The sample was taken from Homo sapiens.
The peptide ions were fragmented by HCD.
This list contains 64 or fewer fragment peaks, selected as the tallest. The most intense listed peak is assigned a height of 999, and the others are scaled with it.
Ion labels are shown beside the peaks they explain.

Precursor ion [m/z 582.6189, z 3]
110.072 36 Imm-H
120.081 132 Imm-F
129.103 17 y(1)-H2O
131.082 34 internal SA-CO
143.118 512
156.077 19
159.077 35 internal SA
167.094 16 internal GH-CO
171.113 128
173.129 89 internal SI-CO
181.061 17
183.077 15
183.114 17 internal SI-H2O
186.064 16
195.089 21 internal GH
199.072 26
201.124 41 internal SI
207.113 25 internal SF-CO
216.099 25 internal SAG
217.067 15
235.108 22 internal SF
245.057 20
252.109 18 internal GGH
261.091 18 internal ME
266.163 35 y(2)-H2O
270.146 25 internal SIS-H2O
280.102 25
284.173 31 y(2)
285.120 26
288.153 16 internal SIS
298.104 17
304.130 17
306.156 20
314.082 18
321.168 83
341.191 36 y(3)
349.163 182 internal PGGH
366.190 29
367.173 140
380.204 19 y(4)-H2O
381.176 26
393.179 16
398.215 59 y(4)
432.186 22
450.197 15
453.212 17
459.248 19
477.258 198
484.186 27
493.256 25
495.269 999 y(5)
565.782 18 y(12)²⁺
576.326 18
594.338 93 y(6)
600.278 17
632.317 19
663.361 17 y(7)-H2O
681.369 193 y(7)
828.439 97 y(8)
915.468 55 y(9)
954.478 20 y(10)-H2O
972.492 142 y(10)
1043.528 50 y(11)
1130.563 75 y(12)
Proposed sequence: [+42.0106]-LMESISAGSFSVPGGHK, probability 90%
Mods: acetylation on the N-terminus; Chemical formula: C76H120N20O25S; Calculated monoisotopic mass: 1744.8454 Da; Precursor error: -6.0 ppm; Explained intensity: 63%; Bond coverage: 11 of 16; Protein match: Guanylate-binding protein 6 (GBP6, Q6ZN66); Protein positions: 417-433; Organism: Homo sapiens; Neutral mass: 1744.835 Da